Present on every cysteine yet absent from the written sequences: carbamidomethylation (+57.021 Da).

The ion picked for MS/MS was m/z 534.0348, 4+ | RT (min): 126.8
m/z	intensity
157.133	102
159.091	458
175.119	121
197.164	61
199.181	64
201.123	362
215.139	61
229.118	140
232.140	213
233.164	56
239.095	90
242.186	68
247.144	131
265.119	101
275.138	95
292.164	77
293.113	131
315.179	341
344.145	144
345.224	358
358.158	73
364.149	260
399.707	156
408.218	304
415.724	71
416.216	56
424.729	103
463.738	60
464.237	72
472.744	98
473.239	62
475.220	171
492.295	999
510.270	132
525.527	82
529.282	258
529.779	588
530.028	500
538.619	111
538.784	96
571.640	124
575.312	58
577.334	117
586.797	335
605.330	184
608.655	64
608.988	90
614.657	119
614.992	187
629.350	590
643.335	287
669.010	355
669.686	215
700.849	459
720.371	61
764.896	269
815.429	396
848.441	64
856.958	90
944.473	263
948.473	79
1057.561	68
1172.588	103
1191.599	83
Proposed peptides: {"KYEALKDLDLEWHFIGR": "firm"}
Elemental formula: C100H149N25O27
Calculated monoisotopic mass: 2132.1055 Da
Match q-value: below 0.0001
Protein match: Pyridoxal phosphate homeostasis protein (aq_274, O66631)
Location: 64-80
Observed mass: 2132.110 Da
Labelled peaks:
157.133	102	?
159.091	458	W immonium
175.119	121	y1
197.164	61	?
199.181	64	?
201.123	362	int DL-CO
215.139	61	?
229.118	140	int DL
232.140	213	y2
233.164	56	?
239.095	90	?
242.186	68	int LK
247.144	131	?
265.119	101	int YE-CO
275.138	95	b2-NH3
292.164	77	b2
293.113	131	int YE
315.179	341	y5²⁺
344.145	144	int DLD
345.224	358	y3
358.158	73	int DLE
364.149	260	int YEA
399.707	156	y6-NH3²⁺
408.218	304	y6²⁺
415.724	71	b7-H2O²⁺
416.216	56	b7-NH3²⁺
424.729	103	b7²⁺
463.738	60	y7-H2O²⁺
464.237	72	?
472.744	98	y7²⁺
473.239	62	?
475.220	171	b4-NH3
492.295	999	y4
510.270	132	y12³⁺
525.527	82	?
529.282	258	y8²⁺
529.779	588	prec-NH3⁴⁺
530.028	500	prec-NH3⁴⁺ M+1
538.619	111	?
538.784	96	b9²⁺
571.640	124	y14³⁺
575.312	58	?
577.334	117	a5
586.797	335	y9²⁺
605.330	184	b5
608.655	64	?
608.988	90	?
614.657	119	y15³⁺
614.992	187	y15³⁺ M+1
629.350	590	y5
643.335	287	y10²⁺
669.010	355	y16³⁺
669.686	215	?
700.849	459	y11²⁺
720.371	61	?
764.896	269	y12²⁺
815.429	396	y6
848.441	64	b7
856.958	90	y14²⁺
944.473	263	y7
948.473	79	?
1057.561	68	y8
1172.588	103	y9
1191.599	83	?

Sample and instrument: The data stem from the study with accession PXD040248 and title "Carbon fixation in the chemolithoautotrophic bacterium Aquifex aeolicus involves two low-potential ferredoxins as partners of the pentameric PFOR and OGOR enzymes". Sample species: Aquifex aeolicus. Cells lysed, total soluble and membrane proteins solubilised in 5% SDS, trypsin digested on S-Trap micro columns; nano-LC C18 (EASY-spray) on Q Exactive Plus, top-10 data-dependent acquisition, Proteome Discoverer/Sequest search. Sample details: strain: VF5; material: cells; medium: SME mineral medium with H2/CO2 and thiosulfate; time: late exponential phase; extract: soluble fraction. Cleavage enzyme: trypsin. Fragment ions were generated by HCD.